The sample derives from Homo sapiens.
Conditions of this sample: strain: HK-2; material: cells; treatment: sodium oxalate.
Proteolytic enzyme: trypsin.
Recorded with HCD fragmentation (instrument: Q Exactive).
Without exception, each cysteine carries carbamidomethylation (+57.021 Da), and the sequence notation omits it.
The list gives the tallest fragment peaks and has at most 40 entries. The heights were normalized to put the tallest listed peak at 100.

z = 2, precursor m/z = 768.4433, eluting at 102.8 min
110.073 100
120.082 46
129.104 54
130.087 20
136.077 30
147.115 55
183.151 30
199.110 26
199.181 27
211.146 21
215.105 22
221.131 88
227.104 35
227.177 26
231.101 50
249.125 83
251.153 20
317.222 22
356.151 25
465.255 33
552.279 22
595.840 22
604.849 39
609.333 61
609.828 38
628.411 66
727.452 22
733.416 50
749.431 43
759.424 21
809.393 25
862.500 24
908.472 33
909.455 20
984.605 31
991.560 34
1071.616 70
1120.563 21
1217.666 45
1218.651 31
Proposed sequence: DVLHSWAVPTLGLK, firm, 99%
PTMs: none | Elemental formula: C72H114N18O19 | Error: +13.8 ppm | Cleavages seen: 8 of 13 | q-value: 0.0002 | Protein match: Cytochrome c oxidase subunit 2 (MT-CO2, P00403) | Organism: Homo sapiens | Precursor neutral mass: 1534.872 Da | Order not shown by the fragments: D1-V2, W6-A7, P9-L11, G12-L13
Annotated peaks:
110.073 100 Imm-H
120.082 46 unknown
129.104 54 y1-H2O
130.087 20 y1-NH3
136.077 30 unknown
147.115 55 y1
183.151 30 unknown
199.110 26 unknown
199.181 27 unknown
211.146 21 unknown
215.105 22 b2
221.131 88 unknown
227.104 35 unknown
227.177 26 unknown
231.101 50 unknown
249.125 83 unknown
251.153 20 unknown
317.222 22 y3
356.151 25 unknown
465.255 33 b4
552.279 22 b5
595.840 22 y11-H2O(2+)
604.849 39 y11(2+)
609.333 61 unknown
609.828 38 unknown
628.411 66 y6
727.452 22 unknown
733.416 50 unknown
749.431 43 unknown
759.424 21 precursor-H2O(2+)
809.393 25 b7
862.500 24 unknown
908.472 33 b8
909.455 20 unknown
984.605 31 y9
991.560 34 unknown
1071.616 70 y10
1120.563 21 unknown
1217.666 45 unknown
1218.651 31 unknown